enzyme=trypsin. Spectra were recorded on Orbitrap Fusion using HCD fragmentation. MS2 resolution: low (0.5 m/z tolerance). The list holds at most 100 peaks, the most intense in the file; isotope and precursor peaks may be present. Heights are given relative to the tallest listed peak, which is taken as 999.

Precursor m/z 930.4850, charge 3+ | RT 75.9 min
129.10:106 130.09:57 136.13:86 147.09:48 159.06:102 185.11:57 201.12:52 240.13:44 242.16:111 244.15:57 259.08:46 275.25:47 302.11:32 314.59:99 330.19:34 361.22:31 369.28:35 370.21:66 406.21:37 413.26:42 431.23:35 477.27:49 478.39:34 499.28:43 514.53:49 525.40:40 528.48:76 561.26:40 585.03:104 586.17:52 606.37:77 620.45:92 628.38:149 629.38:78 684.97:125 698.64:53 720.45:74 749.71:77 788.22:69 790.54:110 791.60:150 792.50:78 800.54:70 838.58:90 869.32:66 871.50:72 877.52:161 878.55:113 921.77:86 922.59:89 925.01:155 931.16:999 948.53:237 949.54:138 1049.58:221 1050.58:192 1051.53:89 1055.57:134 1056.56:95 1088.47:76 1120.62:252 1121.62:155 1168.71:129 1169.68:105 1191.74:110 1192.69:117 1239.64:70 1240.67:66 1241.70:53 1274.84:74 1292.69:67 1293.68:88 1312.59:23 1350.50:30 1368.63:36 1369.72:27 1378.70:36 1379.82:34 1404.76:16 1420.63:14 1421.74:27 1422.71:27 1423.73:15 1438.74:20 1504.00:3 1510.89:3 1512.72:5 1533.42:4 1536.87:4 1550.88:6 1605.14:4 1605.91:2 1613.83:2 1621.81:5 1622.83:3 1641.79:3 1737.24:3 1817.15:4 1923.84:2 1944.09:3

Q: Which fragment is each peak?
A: y1 = 147.09 | y2 = 275.25 | y3 = 406.21 | y4 = 477.27 | y5 = 606.37 | y7 = 790.54 | y8 = 877.52 | y9 = 948.53 | y10 = 1049.58 | y10^2+ = 525.40 | y11 = 1120.62 | y12 = 1191.74 | y13 = 1292.69 | y14 = 1421.74 | y15 = 1550.88 | y16 = 1621.81 | y23^2+ = 1274.84 | b2 = 242.16 | b3 = 370.21 | b4 = 499.28 | b8 = 1055.57 | b8^2+ = 528.48 | b9 = 1168.71 | b9^2+ = 585.03 | b10 = 1239.64 | b10^2+ = 620.45 | b11 = 1368.63 | b11^2+ = 684.97 | b12^2+ = 749.71 | b16^2+ = 921.77 | b22^2+ = 1192.69 | y1-H2O = 129.10 | y14-NH3 = 1404.76 | imm W = 159.06 | y8 M+1 = 878.55 | y9 M+1 = 949.54 | b8 M+1 = 1056.56 | y11 M+1 = 1121.62 | b9 M+1 = 1169.68 | b10 M+1 = 1240.67 | b11 M+1 = 1369.72 | y14 M+1 = 1422.71 | y16 M+1 = 1622.83

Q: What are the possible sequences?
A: LQQEKEWLLAEETAATASAIEAMKK
Certainty: 99%

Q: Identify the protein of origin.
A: TRIO and F-actin-binding protein (Triobp, Q99KW3), residues 1790 to 1814.

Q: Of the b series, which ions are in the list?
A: b2, b3, b4, b8, b9, b10, b11, b12, b16 and b22.

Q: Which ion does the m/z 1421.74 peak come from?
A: m/z 1421.74 corresponds to y14, i.e. the last 14 residues (ETAATASAIEAMKK), charge 1+.